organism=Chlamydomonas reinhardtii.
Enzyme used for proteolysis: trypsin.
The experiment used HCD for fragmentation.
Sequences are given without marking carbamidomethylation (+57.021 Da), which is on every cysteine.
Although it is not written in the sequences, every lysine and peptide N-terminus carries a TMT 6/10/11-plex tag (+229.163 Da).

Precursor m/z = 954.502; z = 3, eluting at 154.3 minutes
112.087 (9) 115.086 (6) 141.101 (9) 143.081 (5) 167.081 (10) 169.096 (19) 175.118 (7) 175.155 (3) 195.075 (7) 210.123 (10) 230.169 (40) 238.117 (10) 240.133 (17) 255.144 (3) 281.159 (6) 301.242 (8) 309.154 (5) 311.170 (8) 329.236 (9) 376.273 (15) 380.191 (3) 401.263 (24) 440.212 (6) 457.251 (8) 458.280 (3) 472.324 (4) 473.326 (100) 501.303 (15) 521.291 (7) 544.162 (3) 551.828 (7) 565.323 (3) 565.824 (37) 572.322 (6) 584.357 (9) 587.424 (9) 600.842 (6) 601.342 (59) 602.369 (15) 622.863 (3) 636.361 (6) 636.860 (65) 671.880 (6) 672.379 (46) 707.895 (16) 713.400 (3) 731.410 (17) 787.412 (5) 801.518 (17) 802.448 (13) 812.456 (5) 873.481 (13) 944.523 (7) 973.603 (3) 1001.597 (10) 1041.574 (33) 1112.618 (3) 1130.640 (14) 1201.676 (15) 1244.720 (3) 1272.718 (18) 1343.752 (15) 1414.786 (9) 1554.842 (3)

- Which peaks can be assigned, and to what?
  376.273 = y1 +K; 473.326 = y2 +P; 602.369 = y3 +E; 731.410 = y4 +E; 802.448 = y5 +A; 873.481 = y6 +A; 944.523 = y7 +A; 1041.574 = y8 +P; 521.291 = y8++; 1112.618 = y9 +A; 587.424 = b1 +K; 801.518 = b3 +VD; 401.263 = b3++; 1001.597 = b5 +AE; 501.303 = b5++; 1130.640 = b6 +E; 565.824 = b6++; 1201.676 = b7 +A; 601.342 = b7++; 1272.718 = b8 +A; 636.860 = b8++; 1343.752 = b9 +A; 672.379 = b9++; 1414.786 = b10 +A; 707.895 = b10++; 584.357 = y3-H2O; 713.400 = y4-H2O; 1554.842 = b12-H3PO4; 973.603 = a5; 1244.720 = a8; 115.086 = int. AA-CO; 141.101 = int. PA-CO; 143.081 = int. AA; 169.096 = int. PA; 240.133 = int. APA; 311.170 = int. APAA; 440.212 = int. PAAAE; 230.169 = whole tag

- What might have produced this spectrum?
  KVDAEEAAAAAS(ph)PAPAAAEEPK
Confidence: secure

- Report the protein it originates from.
  Thioredoxin domain-containing protein (CHLRE_02g093750v5, A0A2K3E1G0), residues 14 to 35.